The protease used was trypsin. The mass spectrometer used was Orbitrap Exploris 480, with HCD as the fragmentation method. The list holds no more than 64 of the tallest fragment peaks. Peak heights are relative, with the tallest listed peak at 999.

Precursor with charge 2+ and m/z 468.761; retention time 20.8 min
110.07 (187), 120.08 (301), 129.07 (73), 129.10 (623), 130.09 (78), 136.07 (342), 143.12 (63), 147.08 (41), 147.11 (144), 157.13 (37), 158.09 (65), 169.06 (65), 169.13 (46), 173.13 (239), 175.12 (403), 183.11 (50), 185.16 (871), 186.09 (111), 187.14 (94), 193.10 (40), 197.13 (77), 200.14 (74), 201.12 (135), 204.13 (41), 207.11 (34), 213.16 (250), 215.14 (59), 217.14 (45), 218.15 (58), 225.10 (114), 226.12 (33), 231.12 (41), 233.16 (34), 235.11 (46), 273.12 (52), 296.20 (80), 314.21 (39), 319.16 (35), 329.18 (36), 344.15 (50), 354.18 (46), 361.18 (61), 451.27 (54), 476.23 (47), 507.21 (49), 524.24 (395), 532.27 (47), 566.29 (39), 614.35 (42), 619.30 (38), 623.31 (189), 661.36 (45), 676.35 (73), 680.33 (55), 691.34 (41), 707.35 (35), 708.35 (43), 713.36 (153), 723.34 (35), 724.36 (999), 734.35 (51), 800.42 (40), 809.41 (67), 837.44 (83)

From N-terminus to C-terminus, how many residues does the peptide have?
Its length is 8 residues.

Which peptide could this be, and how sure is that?
1. VITVYADR [firm]

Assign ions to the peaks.
175.12 -> y1; 361.18 -> y3; 524.24 -> y4; 623.31 -> y5; 724.36 -> y6; 837.44 -> y7; 213.16 -> b2; 314.21 -> b3; 158.09 -> y1-NH3; 273.12 -> y2-NH3; 344.15 -> y3-NH3; 507.21 -> y4-NH3; 296.20 -> b3-H2O; 185.16 -> a2; 173.13 -> internal-TV-CO; 183.11 -> internal-TV-H2O; 187.14 -> internal-IT-CO; 197.13 -> internal-IT-H2O; 201.12 -> internal-TV; 215.14 -> internal-IT; 136.07 -> Y immonium

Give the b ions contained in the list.
b2 and b3.

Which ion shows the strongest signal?
m/z 724.36 = y6; the last 6 residues (TVYADR), charge 1+.

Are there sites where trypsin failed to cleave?
None present.

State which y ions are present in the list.
y1, y3, y4, y5, y6 and y7.